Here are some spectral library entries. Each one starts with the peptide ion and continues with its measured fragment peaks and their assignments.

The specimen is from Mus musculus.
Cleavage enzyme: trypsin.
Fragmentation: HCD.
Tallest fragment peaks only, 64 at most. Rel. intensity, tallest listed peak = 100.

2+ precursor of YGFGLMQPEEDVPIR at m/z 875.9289
101.07	7.35 immonium Q
104.05	7.44 immonium M
110.07	13.43
120.08	42.09 immonium F
129.10	7.07
130.07	19.60
132.08	8.43
135.12	5.74
136.08	26.00 immonium Y
155.08	4.91
159.09	73.24
173.13	5.08
175.12	19.58 y1+
183.15	8.29
187.09	5.33
201.12	6.81
202.08	6.88
205.10	6.46 internal GF
215.14	5.57
216.10	17.20
221.09	8.07 b2+
227.10	5.12 internal PE
244.09	4.73
260.11	8.06 internal MQ
262.12	10.89 internal GFG
289.16	7.30
305.58	9.78
313.11	5.02
317.11	8.94
318.18	6.72 internal FGL
323.14	5.00
347.21	11.16
350.15	5.01 b3-H2O+
365.22	6.76
375.20	6.91 internal GFGL
385.26	26.68 y3+
390.18	7.66
425.18	10.71 b4+
436.22	7.73
463.20	5.26
484.32	47.44 y4+
493.25	10.08
510.27	17.53 a5+
531.77	8.26
536.22	8.43
538.27	9.24 b5+
576.28	4.97
593.31	5.55
599.35	6.20 y5+
728.39	5.79 y6+
753.42	6.16
796.42	8.18
923.43	14.10
943.49	7.60
954.49	100.00 y8+
1064.02	4.83
1064.53	10.44
1065.52	14.84 y9-NH3+
1082.55	22.49 y9+
1105.53	18.25
1205.62	8.25
1213.59	37.50 y10+
1383.70	8.24 y12+
1633.77	5.96
Reliability: confident

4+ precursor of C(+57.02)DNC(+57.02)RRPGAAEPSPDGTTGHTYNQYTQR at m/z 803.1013
110.07	56.23 immonium H
167.09	8.01
175.12	16.70 y1+
305.57	8.19
404.22	8.01 y3+
431.67	7.43 b6++
567.28	9.36 y4+
572.31	9.67
596.78	7.73 y9-H2O++
605.78	12.36 y9++
630.27	5.62
634.29	6.88 y10++
644.27	24.64 b11++
695.35	10.58 y5+
703.64	19.61
712.97	15.77 b20+++
713.38	6.47
727.31	5.60 b13-H2O++
731.31	7.13
734.34	16.63 y26++++
734.59	14.92 y26++++ 13C
736.31	16.35 b13++
737.98	6.34
740.65	9.89
746.65	10.28 b21+++
754.85	5.83 y13-H2O++
755.34	6.82 y13-NH3++
763.85	10.57 y13++
786.34	7.45
788.09	6.74
788.34	5.94
792.10	6.73
792.35	6.68 y6-NH3+
792.59	7.19
794.35	14.40
794.59	17.16
794.85	15.85
798.60	49.21 prec-H2O++++
798.85	85.57 prec-NH3++++
799.10	100.00 prec-NH3++++ 13C
809.39	25.22 y6+
833.68	5.73
839.02	7.79 b23+++
839.69	8.58
842.35	38.14 b15++
862.40	7.61
870.86	7.59 b16++
921.39	9.46 b17++
927.97	6.27
928.47	11.42
956.98	9.20
961.93	6.60 y17++
971.91	7.01 b18++
972.45	39.16 y7+
978.41	5.88
986.42	5.57
991.91	5.21 b19-NH3++
1000.42	34.93 b19++
1041.03	7.05
1046.57	5.31
1073.50	42.27 y8+
1125.56	7.07
1126.06	13.77
1210.56	5.35 y9+
Reliability: confident

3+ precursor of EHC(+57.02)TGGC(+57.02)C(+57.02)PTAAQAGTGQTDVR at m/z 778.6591
101.07	11.98 immonium Q
110.07	9.42 immonium H
115.09	5.26 internal AA-CO
133.04	22.61 immonium C(cam)
143.08	11.82 internal AA
155.08	8.09
159.08	5.21 internal TG
171.08	16.69
171.11	15.10 internal PT-CO
172.11	5.67 internal AQ-CO
175.12	22.75 y1+
181.10	26.13 internal PT-H2O
188.10	7.67
199.11	9.75 internal PT
200.10	17.97 internal AQ
249.10	11.15 b2-H2O+
252.13	9.60 internal PTA-H2O
267.11	15.48 b2+
270.14	7.38 internal PTA
271.14	8.69 internal AAQ
274.19	83.51 y2+
299.13	6.97
305.57	10.44
341.13	11.12
341.18	5.32 internal PTAA
385.18	4.99
389.21	6.56 y3+
390.64	5.16
409.13	5.16 b3-H2O+
410.15	6.28
427.14	12.86 b3+
436.14	5.72
469.24	7.21 internal PTAAQ
481.65	5.89 b8++
482.15	5.96 b8++ 13C
490.26	11.62 y4+
507.75	10.53 y10-H2O++
562.69	5.46
571.69	21.05 b10-H2O++
580.70	7.68 b10++
593.21	7.57
607.21	16.61 b11-H2O++
616.21	9.62 b11++
618.32	8.52 y5+
642.23	6.72 b6+
651.74	7.08 b12++
675.34	31.71 y6+
756.40	6.63
776.39	19.61 y7+
784.25	6.02 b7-H2O+
802.26	15.81 b7+
815.40	8.99 y8-H2O+
833.41	100.00 y8+
871.28	8.34
886.44	9.12 y9-H2O+
904.45	68.75 y9+
944.28	10.05 b8-H2O+
962.29	31.85 b8+
1014.50	5.39 y10-H2O+
1015.48	11.76 y10-NH3+
1032.51	30.77 y10+
1103.54	27.02 y11+
1174.58	10.22 y12+
1302.46	6.26 b12+
Reliability: confident

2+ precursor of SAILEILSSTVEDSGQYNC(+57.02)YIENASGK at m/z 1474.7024
120.08	8.84
126.06	8.49
129.10	12.78 y1-H2O+
138.05	26.46
147.11	11.85 y1+
168.07	15.56
201.12	8.96 internal LS
204.09	25.88
204.13	19.08 y2+
215.14	8.42 internal LE-CO
227.14	7.56
227.18	9.83 internal IL
243.13	27.56 internal LE
254.15	10.35 b3-H2O+
272.16	46.85 b3+
291.17	40.28 y3+
305.57	29.98
356.22	28.15 internal ILE
357.25	8.05 a4+
362.20	27.95 y4+
366.14	10.63
367.23	18.55 b4-H2O+
383.19	21.31
385.24	32.50 b4+
401.17	11.49
401.20	22.27
425.24	8.40
427.26	8.16 internal AILE
428.21	7.55 internal IENA
439.23	7.77
469.30	10.48 internal ILEI
476.25	45.53 y5+
486.29	17.59 a5+
496.28	51.27 b5-H2O+
514.29	100.00 b5+
540.34	7.65
563.28	10.77
582.35	14.99
583.31	8.93
587.28	12.68 y6-H2O+
599.38	15.39 a6+
605.29	64.89 y6+
609.36	33.98 b6-H2O+
627.37	82.52 b6+
670.34	10.25
696.39	13.62
714.40	17.60
718.37	32.23 y7+
722.44	13.62 b7-H2O+
740.45	30.74 b7+
783.42	9.78
809.48	13.05 b8-H2O+
827.49	26.66 b8+
881.44	19.42 y8+
896.51	8.34 b9-H2O+
1032.46	10.33
1041.47	14.44 y9+
1155.51	22.16 y10+
1249.60	11.66
1318.58	17.08 y11+
1503.65	10.72 y13+
1590.68	9.69 y14+
1705.71	8.63 y15+
1834.76	11.96 y16+
Reliability: confident

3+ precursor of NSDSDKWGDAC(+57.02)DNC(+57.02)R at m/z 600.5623
110.07	7.60
115.05	14.37
116.02	6.82
117.10	12.93
120.08	8.78
129.07	20.20
129.10	100.00
130.07	8.93
133.04	26.46 immonium C(cam)
135.12	12.57
145.10	14.55
156.08	6.06
157.06	39.79
159.09	20.80 immonium W
171.08	7.39
174.09	57.91 a2+
175.07	9.77 internal SD-CO
175.12	21.89 y1+
184.07	7.86 b2-H2O+
185.06	18.23 b2-NH3+
202.08	41.63 b2+
203.07	11.54 internal SD
226.12	21.77
232.11	7.33
243.08	6.65
244.13	20.13 internal DK
260.11	16.67
290.08	8.69
300.08	14.90 b3-NH3+
301.19	7.86
305.57	8.72
335.15	12.54 y2+
362.63	19.52 y5++
395.20	8.17
432.16	7.01 y3-NH3+
449.19	60.55 y3+
517.24	6.07 internal SDKW
524.25	7.79
551.70	8.65
564.22	73.00 y4+
579.55	6.65
587.33	17.15
632.27	9.86
641.26	21.15 y10++
653.29	6.37
673.33	7.46
674.33	10.88
678.37	6.31
689.29	7.35
698.77	7.81 y11++
724.25	56.49 y5+
742.29	22.94 y12++
791.29	6.80 y13-NH3++
795.29	56.25 y6+
799.80	19.03 y13++
813.32	21.30
814.42	7.10
843.32	11.83 y14++
848.31	6.96
910.31	16.16 y7+
942.36	34.59
967.34	86.67 y8+
1102.39	10.19
1153.42	52.39 y9+
Reliability: confident